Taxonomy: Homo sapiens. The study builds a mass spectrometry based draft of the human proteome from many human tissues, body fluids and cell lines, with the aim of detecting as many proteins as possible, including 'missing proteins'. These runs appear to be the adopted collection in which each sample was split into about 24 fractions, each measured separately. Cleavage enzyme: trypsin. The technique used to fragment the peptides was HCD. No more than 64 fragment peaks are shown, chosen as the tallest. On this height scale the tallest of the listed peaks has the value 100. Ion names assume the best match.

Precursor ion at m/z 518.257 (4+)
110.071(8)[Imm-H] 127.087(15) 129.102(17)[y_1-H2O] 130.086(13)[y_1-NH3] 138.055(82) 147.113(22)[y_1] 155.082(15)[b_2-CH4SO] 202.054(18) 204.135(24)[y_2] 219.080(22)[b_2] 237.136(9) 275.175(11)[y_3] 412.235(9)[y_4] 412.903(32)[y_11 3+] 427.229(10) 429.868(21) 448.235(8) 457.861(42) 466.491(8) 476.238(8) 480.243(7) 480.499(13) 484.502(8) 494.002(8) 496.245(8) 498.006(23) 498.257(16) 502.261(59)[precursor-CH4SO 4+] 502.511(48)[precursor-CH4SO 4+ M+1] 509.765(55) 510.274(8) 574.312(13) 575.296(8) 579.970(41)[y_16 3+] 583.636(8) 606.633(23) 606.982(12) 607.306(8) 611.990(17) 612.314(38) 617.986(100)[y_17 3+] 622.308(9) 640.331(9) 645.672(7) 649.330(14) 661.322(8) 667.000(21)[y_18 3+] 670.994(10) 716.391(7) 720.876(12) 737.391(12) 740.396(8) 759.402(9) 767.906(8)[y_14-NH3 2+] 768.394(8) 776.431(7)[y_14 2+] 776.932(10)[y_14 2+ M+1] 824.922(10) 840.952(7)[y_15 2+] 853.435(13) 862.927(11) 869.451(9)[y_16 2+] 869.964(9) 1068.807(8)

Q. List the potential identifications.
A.
1. AM[Oxidation]NGESLDGRQIRVDHAGK | 0.99

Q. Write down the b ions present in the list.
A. b2.